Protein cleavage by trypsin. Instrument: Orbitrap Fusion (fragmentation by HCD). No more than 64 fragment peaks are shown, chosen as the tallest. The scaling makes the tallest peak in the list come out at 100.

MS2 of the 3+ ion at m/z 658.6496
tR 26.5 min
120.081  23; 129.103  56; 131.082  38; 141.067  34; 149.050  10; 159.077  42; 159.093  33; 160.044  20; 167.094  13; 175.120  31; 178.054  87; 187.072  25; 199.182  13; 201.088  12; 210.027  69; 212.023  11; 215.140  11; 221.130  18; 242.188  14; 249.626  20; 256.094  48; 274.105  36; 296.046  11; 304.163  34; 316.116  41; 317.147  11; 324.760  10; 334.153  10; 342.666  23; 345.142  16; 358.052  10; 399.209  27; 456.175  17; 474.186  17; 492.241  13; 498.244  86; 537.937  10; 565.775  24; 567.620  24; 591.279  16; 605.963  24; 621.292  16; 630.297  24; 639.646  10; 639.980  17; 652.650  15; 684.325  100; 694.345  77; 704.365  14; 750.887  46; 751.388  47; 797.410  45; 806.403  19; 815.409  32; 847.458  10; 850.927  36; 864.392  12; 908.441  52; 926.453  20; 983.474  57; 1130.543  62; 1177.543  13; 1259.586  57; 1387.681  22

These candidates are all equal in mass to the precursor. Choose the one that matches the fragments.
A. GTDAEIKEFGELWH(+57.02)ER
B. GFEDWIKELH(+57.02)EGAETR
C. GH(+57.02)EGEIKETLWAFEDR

It is A, GTDAEIKEFGELWH(+57.02)ER. Number of matched b and y ions: 26 for A, 1 for B and 3 for C.

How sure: 0.90
Matched peaks: y1 175.120, y2 304.163, y3 498.244, y3(2+) 249.626, y4 684.325, y4(2+) 342.666, y5 797.410, y5(2+) 399.209, y6 926.453, y7 983.474, y7(2+) 492.241, y8 1130.543, y8(2+) 565.775, y9 1259.586, y9(2+) 630.297, y10 1387.681, y10(2+) 694.345, y11(2+) 750.887, y12(2+) 815.409, y13(2+) 850.927, y13(3+) 567.620, y14(2+) 908.441, y14(3+) 605.963, y15(3+) 639.646, b2 159.077, b3 274.105, b4 345.142, b5 474.186, b11 1177.543, y4-NH3(2+) 334.153, y9-H2O(2+) 621.292, y12-H2O(2+) 806.403, b2-H2O 141.067, b3-H2O 256.094, b5-H2O 456.175, a2 131.082, a4 317.147, prec-H2O(3+) 652.650, internal-DA 187.072, internal-AE 201.088, internal-IK 242.188, internal-DAE 316.116, immonium F 120.081, immonium W 159.093, y15(3+)+i 639.980, y11(2+)+i 751.388